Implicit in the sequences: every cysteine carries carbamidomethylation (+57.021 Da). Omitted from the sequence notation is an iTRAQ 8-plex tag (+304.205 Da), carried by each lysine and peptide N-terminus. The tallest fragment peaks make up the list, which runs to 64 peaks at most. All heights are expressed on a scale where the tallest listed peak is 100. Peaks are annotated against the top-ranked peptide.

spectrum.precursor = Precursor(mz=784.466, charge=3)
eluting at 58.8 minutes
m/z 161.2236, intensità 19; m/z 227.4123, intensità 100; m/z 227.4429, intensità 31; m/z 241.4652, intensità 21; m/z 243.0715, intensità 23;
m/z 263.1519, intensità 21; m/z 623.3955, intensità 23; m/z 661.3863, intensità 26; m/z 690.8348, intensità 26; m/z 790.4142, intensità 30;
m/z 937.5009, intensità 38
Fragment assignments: y_3 +TAK = 623.3955 | b_3 +DLQ = 661.3863 | b_4 +E = 790.4142 | b_5 +F = 937.5009
Rank 1: DLQEFIPLINQITAK - 0.90
Mods: only the fixed ones | Molecular formula: C94[13C]14H179N25[15N]2O30 | Theoretical neutral mass: 2350.3722 Da | Share of listed intensity explained: 33% | Bond coverage: 4 of 14 | From protein: Exportin-T (XPOT, A0A452F514) | Position in protein: 738-752 | Organism: Capra hircus | Neutral mass: 2350.376 Da | Residues whose order the peaks leave open: D1-Q3, I6-I12, T13-K15

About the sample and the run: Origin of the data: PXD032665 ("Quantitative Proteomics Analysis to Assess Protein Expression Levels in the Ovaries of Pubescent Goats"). The sample was obtained from Capra hircus. Sample details: strain: Anhui white goat; material: ovary; itraq mix: prepubertal and pubertal ovaries. Enzyme: trypsin. The spectra were recorded on Q Exactive HF.